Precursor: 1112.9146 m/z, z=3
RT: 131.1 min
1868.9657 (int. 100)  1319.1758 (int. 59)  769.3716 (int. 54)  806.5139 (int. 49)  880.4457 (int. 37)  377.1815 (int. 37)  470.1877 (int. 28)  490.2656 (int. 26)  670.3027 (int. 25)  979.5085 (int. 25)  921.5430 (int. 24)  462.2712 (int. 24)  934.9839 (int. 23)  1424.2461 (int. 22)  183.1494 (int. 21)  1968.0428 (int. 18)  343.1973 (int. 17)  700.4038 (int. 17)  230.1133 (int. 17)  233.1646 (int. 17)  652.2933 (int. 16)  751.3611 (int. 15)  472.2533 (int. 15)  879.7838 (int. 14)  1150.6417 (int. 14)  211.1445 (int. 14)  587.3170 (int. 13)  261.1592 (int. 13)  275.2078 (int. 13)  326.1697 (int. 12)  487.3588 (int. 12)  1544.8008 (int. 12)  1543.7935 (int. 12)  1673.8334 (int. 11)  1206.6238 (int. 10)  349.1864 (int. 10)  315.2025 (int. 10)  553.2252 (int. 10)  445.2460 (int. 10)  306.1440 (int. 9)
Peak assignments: 183.15 = internal-PI-CO, 211.14 = internal-PI, 230.11 = internal-TQ, 233.16 = a2, 261.16 = b2, 275.21 = y2, 306.14 = internal-FTG, 326.17 = internal-PVE, 377.18 = internal-FTGA, 462.27 = a5, 470.19 = internal-PEGAD, 472.25 = b5-H2O, 487.36 = y4, 490.27 = b5, 587.32 = b6, 700.40 = b7, 806.51 = y7, 921.54 = y8, 934.98 = y16^2+, 1150.64 = y10, 1319.18 = y24^2+, 1424.25 = y26^2+, 1543.79 = y13, 1544.80 = y13 13C, 1868.97 = y16, 1968.04 = y17
Peptide: IFTGAPIPEGADTVVPVEYTETQDGYVIVKK - 90%
Modifications: none | Chemical formula: C153H238N34O49 | Monoisotopic mass: 3335.7177 Da | Error: +1.3 ppm | Explained intensity: 70% | Bond coverage: 12 of 30 | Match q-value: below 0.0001 | Protein: Molybdopterin molybdenumtransferase (moeA1, O66448) | Position in protein: 95-125 | Species: Aquifex aeolicus | Observed mass: 3335.722 Da | Order taken from the database: I1-F2, T3-A5, P8-V14, P16-E18, Y19-E21, T22-Q23, G25-V27, I28-V29

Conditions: Source species: Aquifex aeolicus. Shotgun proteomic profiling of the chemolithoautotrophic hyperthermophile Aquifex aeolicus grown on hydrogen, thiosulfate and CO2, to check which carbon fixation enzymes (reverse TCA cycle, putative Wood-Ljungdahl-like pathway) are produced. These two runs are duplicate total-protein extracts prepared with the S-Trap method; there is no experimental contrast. Sample details: strain: VF5; material: cells; medium: SME mineral medium with H2/CO2 and thiosulfate; time: late exponential phase; extract: soluble fraction. Cleaved with trypsin. MS instrument: Q Exactive | fragmentation: HCD.